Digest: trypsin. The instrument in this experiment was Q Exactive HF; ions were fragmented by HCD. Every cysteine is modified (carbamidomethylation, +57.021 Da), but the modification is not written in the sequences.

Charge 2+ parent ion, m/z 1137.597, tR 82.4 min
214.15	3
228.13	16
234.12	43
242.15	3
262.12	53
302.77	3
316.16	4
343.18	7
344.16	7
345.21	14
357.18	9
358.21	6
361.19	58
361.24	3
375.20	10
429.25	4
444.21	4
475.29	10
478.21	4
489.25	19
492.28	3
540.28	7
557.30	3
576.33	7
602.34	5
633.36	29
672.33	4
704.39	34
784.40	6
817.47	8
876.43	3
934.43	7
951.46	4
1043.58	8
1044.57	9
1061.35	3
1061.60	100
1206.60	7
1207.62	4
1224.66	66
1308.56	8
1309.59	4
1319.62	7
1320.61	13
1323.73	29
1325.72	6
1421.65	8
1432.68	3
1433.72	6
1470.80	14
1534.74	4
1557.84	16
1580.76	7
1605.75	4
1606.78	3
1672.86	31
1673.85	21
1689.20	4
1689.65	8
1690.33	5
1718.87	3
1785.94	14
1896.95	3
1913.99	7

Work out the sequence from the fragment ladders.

Precursor record: m/z 1137.597 | charge 2+ | neutral mass 2273.179 Da.

y ladder, read from the C-terminal end, beginning with water plus a proton (19.018):
y? 475.29: +456.27 = a stretch that the mass alone does not identify
y? 576.33: +101.04 = T
y? 633.36: +57.03 = G
y? 704.39: +71.03 = A
y? 817.47: +113.08 = L/I
y? 1061.60: +244.13 = a gap, perhaps F + P, or L/I + M
y? 1224.66: +163.06 = Y
y? 1323.73: +99.07 = V
y? 1470.80: +147.07 = F
y? 1557.84: +87.04 = S
y? 1672.86: +115.02 = D
y? 1785.94: +113.08 = L/I
Remainder from the last y ion to MH+: 488.25 = a stretch that the mass alone does not identify

The b ions, taken from the N-terminus, build up from a proton (1.007):
b2 262.12: +261.11 = a gap, perhaps F + N
b3 361.19: +99.07 = V
b4 489.25: +128.06 = Q
b5 602.34: +113.09 = L/I
b? 951.46: +349.12 = a stretch that the mass alone does not identify

The steps fix (261.11 Da)VQLDSFVY(244.13 Da)LAGT(456.27 Da), where a mass stands for residues that they leave open. L stands for leucine or isoleucine, which have the same mass.

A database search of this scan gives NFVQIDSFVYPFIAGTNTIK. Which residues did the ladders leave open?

Gap 261.11 -> NF (261.111)
Gap 244.13 -> PF (244.121)
Gap 456.27 -> NTIK (456.270)
Total: 2273.173 Da calculated, 2273.179 Da from the precursor.

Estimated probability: 0.99
Labelled peaks:
y10	1061.60
y11	1224.66
b3	361.19
b2	262.12
a2	234.12
y7	704.39
y15	1672.86
y6	633.36
y12	1323.73
b4	489.25
y14	1557.84
int. VQ	228.13
y13	1470.80
y16	1785.94
y4	475.29
int. FVQ	375.20
int. QID	357.18
y10-NH3	1044.57
y8	817.47
y10-H2O	1043.58
b3-H2O	343.18
y5	576.33
b3-NH3	344.16
b8-NH3	934.43
int. PFI	358.21
b5	602.34
int. QIDS	444.21
int. PFIA	429.25
b8	951.46
int. QI	242.15
int. QI-CO	214.15